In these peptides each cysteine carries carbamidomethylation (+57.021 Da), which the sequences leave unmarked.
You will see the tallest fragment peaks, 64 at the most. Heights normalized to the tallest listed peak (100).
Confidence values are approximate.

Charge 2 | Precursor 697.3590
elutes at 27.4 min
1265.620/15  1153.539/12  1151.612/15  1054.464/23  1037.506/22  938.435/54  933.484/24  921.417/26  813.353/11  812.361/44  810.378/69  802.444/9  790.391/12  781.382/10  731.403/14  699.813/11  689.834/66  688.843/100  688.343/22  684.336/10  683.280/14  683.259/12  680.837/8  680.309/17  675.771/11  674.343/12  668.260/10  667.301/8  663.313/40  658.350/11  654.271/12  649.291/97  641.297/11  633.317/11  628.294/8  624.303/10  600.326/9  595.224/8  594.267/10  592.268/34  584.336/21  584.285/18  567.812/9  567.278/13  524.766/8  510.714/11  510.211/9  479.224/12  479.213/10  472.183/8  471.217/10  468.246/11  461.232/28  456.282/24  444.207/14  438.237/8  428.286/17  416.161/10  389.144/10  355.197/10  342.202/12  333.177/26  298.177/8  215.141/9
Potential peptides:
* KDLVQFAMQGEK, very high, 99%
Modified residues: none; Elemental formula: C61H100N16O19S; Precursor mass error: -2.6 ppm; Intensity explained: 48%; Source protein: Homoserine kinase (thrB, A0A444VUK1); Location: 119-130; Precursor neutral mass: 1392.703 Da
Labelled peaks:
| m/z | ion |
|---|---|
| 333.177 | y3 +GEK |
| 461.232 | y4 +Q |
| 592.268 | y5 +M |
| 663.313 | y6 +A |
| 810.378 | y7 +F |
| 938.435 | y8 +Q |
| 1037.506 | y9 +V |
| 1265.620 | y11 +DL |
| 633.317 | y11²⁺ |
| 456.282 | b4 |
| 584.336 | b5 +Q |
| 731.403 | b6 +F |
| 802.444 | b7 +A |
| 933.484 | b8 +M |
| 624.303 | b11²⁺ +QGE |
| 444.207 | y4-NH3 |
| 921.417 | y8-NH3 |
| 567.278 | y10-NH3²⁺ |
| 428.286 | a4 |
| 688.343 | p-H2O²⁺ |
| 688.843 | p-NH3²⁺ |

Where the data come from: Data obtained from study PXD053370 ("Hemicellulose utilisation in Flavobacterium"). Material from Flavobacterium sp. F52 was analysed. Whole-cell proteomics of Flavobacterium strains grown on xyloglucan versus glucose as sole carbon source to identify the machinery for xyloglucan utilisation. Triplicate cultures were compared by label-free quantification, revealing an induced polysaccharide utilisation locus (XyGUL). Conditions of this sample: strain: DSM2064 (UW101); material: whole cells; medium: minimal A medium with xyloglucan. Protease: trypsin. Recorded on Orbitrap Fusion.